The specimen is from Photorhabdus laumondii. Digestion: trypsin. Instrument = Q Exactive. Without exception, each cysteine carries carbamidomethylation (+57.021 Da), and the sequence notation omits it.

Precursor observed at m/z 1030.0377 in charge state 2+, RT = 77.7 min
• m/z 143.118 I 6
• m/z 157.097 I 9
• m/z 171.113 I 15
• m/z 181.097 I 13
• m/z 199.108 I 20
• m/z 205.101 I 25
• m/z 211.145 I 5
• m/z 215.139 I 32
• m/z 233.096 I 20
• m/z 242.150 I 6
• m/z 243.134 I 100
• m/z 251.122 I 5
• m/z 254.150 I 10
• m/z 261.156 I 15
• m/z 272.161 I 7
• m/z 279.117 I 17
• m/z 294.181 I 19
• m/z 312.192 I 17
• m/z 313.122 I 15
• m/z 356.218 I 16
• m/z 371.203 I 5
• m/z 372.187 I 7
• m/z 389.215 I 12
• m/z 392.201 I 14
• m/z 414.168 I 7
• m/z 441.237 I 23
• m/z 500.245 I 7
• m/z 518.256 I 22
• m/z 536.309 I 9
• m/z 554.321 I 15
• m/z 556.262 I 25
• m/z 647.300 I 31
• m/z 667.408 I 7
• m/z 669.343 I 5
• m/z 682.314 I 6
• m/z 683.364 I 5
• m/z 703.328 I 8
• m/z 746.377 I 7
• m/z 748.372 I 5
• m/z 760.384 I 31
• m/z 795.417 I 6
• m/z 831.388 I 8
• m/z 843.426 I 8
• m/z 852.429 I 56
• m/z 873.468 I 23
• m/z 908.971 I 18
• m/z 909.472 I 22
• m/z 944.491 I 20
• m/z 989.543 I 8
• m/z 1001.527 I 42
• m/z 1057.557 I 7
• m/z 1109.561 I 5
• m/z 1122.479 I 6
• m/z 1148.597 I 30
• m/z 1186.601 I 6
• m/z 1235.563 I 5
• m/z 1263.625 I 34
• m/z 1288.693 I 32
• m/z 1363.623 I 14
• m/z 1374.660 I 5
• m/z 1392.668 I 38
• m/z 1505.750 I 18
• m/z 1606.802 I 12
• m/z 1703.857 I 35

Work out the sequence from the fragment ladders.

A neutral mass of 2058.061 Da follows from the precursor at m/z 1030.0377 with charge 2+.

Reading from the C-terminal end, the y series starts at water plus a proton (19.018):
y2 261.156: +242.138 = a gap that could be E + L/I, or K + N
y3 389.215: +128.059 = Q
y4 518.256: +129.041 = E
y5 647.300: +129.044 = E
y6 760.384: +113.084 = L/I
y7 873.468: +113.084 = L/I
y ion 1001.527: +128.059 = a gap that could be Q, or A + G
y ion 1148.597: +147.070 = F
y ion 1263.625: +115.028 = D
y ion 1392.668: +129.043 = E
y ion 1505.750: +113.082 = L/I
y ion 1606.802: +101.052 = T
y ion 1703.857: +97.055 = P
Last y -> MH+ (whole peptide): 355.21 = an unread stretch

Here is the b series, read from the N-terminus and starting from a proton (1.007):
b2 243.134: +242.127 = a gap that could be E + L/I, or K + N
b3 356.218: +113.084 = L/I
b5 554.321: +198.103 = a gap that could be P + T
b6 667.408: +113.087 = L/I
b ion 1186.601: +519.193 = an unread stretch

Sequence with mass gaps: [242.127 Da]LPTLEDF[128.059 Da]LLEEQ[242.138 Da]. L stands for leucine or isoleucine, which have the same mass.

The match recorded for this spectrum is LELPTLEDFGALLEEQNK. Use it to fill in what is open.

The gap of 242.127 is LE, calculated 242.127.
The gap of 128.059 is GA, calculated 128.059.
The gap of 242.138 is NK, calculated 242.138.
The whole peptide comes to 2058.052 Da, against 2058.061 measured.

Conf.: firm, 99%
Explained peaks: int. PT-CO at 171.113 | int. PT-H2O at 181.097 | int. PT at 199.108 | int. FG at 205.101 | int. LP at 211.145 | a2 at 215.139 | int. GAL at 242.150 | b2 at 243.134 | y2 at 261.156 | int. LPT-H2O at 294.181 | int. LPT at 312.192 | b3 at 356.218 | y3-H2O at 371.203 | y3-NH3 at 372.187 | y3 at 389.215 | int. ELPT at 441.237 | y4-H2O at 500.245 | y4 at 518.256 | b5-H2O at 536.309 | b5 at 554.321 | int. PTLED at 556.262 | y5 at 647.300 | b6 at 667.408 | int. PTLEDF at 703.328 | y6 at 760.384 | y15-H2O++ at 843.426 | y15++ at 852.429 | y7 at 873.468 | y16++ at 908.971 | y16++ M+1 at 909.472 | y9 at 1001.527 | y10 at 1148.597 | b11 at 1186.601 | y11 at 1263.625 | y12-H2O at 1374.660 | y12 at 1392.668 | y13 at 1505.750 | y14 at 1606.802 | y15 at 1703.857
Another precursor seems to contribute: FMIINEDSDGIAGIAVTMY/2 at m/z 1030.49, with b2 at 279.117 | y2 at 313.122 | b3 at 392.201 | y3 at 414.168 | b6 at 748.372 | b10 at 1122.479 | b11 at 1235.563 | b13 at 1363.623